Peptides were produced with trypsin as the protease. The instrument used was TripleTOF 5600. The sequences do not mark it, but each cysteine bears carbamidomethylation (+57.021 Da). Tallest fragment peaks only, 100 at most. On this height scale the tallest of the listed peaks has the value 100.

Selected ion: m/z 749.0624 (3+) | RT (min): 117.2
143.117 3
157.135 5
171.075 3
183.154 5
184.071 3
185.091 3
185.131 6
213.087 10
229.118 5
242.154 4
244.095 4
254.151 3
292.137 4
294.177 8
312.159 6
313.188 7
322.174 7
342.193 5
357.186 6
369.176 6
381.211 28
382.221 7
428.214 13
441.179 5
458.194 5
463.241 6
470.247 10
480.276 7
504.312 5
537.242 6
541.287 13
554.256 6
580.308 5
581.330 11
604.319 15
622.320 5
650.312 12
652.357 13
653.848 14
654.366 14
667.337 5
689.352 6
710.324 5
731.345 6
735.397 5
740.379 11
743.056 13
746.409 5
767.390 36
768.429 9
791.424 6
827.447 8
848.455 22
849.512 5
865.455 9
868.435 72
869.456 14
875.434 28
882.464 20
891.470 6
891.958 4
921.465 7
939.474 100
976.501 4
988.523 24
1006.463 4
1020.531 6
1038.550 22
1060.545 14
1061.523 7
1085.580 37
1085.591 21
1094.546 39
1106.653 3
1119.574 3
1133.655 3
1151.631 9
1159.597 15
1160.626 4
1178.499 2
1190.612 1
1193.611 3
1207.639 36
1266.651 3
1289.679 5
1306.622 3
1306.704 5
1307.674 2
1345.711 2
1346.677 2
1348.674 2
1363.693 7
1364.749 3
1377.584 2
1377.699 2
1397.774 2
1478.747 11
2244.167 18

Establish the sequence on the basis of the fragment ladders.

Neutral mass 2244.165 Da (precursor m/z 749.0624, 3+).

y ions: C-terminus first, starting mass water plus a proton (19.018):
y2 294.177: +275.159 = possibly F + K (order not shown)
y3 381.211: +87.034 = S
y4 480.276: +99.065 = V
y5 581.330: +101.054 = T
y6 652.357: +71.027 = A
y7 767.390: +115.033 = D
y8 868.435: +101.045 = T
y9 939.474: +71.039 = A
y10 1038.550: +99.076 = V
y11 1151.631: +113.081 = L/I
y12 1266.651: +115.020 = D
y13 1363.693: +97.042 = P
Difference between MH+ and the last y ion: 881.48 = a gap of unknown composition

The b series is read from the N-terminus and starts from a proton (1.007):
b2 185.131: +184.124 = possibly A + L/I (order not shown)
b3 242.154: +57.023 = G
b4 313.188: +71.034 = A
b5 428.214: +115.026 = D
b(n) 768.429: +340.215 = a gap of unknown composition
b(n) 882.464: +114.035 = N
b(n) 1094.546: +212.082 = possibly D + P (order not shown)
b(n) 1207.639: +113.093 = L/I
b(n) 1306.704: +99.065 = V

Partial sequence: <gap 184.124>GAD<gap 340.215>NPDLVATDATVS<gap 275.159>. L = Leu or Ile.

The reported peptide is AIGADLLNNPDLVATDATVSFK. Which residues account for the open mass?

The gap of 184.124 is AI, calculated 184.121.
The gap of 340.215 is LLN, calculated 340.211.
The gap of 275.159 is FK, calculated 275.163.
The whole peptide comes to 2244.164 Da, against 2244.165 measured.

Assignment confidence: 99%
What each peak is:
157.135: a2
185.091: internal PD-CO
185.131: b2
213.087: internal PD
229.118: internal DL
242.154: b3
244.095: internal GAD
294.177: y2
313.188: b4
381.211: y3
428.214: b5
470.247: y9(2+)
480.276: y4
581.330: y5
652.357: y6
743.056: parent-H2O(3+)
767.390: y7
768.429: b8
865.455: b9-NH3
868.435: y8
882.464: b9
921.465: y9-H2O
939.474: y9
1020.531: y10-H2O
1038.550: y10
1094.546: b11
1151.631: y11
1190.612: b12-NH3
1207.639: b12
1266.651: y12
1289.679: b13-NH3
1306.704: b13
1345.711: y13-H2O
1346.677: y13-NH3
1363.693: y13